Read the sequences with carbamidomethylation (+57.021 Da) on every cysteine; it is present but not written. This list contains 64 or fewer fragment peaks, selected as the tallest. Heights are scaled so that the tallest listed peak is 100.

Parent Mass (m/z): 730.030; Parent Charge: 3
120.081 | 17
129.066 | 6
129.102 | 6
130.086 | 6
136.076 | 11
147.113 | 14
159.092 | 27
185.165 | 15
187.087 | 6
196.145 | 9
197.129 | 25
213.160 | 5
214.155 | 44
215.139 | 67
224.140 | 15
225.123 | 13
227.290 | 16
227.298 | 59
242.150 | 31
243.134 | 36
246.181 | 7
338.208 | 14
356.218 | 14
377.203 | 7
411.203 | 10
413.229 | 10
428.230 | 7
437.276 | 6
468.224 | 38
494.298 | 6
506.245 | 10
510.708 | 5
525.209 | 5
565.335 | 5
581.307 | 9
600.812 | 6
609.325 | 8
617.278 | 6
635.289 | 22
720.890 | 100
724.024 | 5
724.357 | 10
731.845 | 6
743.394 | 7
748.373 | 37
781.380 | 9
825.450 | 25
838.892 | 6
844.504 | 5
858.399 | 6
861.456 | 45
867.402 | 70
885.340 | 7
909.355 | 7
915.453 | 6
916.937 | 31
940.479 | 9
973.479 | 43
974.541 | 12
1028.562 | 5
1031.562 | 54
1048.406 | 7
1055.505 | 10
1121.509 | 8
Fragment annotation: y_1+ = 147.113, y_15++ = 916.937, y_16++ = 973.479, b_2+ = 243.134, b_3+ = 356.218, y_1-H2O+ = 129.102, y_1-NH3+ = 130.086, y_9-NH3+ = 1048.406, b_2-H2O+ = 225.123, b_3-H2O+ = 338.208, a_2+ = 215.139, parent-H2O+++ = 724.024, parent-NH3+++ = 724.357, internal FHK = 413.229, F immonium = 120.081
Peptide matches: {"EIIELLFHKMTDDPMNNK": "possible, 60%", "another sequence or form": "possible, 40%"}
Observed mass: 2187.068 Da
Probable second peptide in the scan: QLWGLLIEETEK (2+), giving b_2+ = 242.150, y_3+ = 377.203, b_3+ = 428.230, y_4+ = 506.245, y_5+ = 635.289, y_6+ = 748.373, y_7+ = 861.456, y_8+ = 974.541, y_9+ = 1031.562

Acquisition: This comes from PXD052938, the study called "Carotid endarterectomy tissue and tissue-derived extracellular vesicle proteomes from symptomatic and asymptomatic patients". This sample is of Homo sapiens origin. The peptides result from digestion with trypsin. Instrument: Orbitrap Exploris 480 (fragmentation by HCD).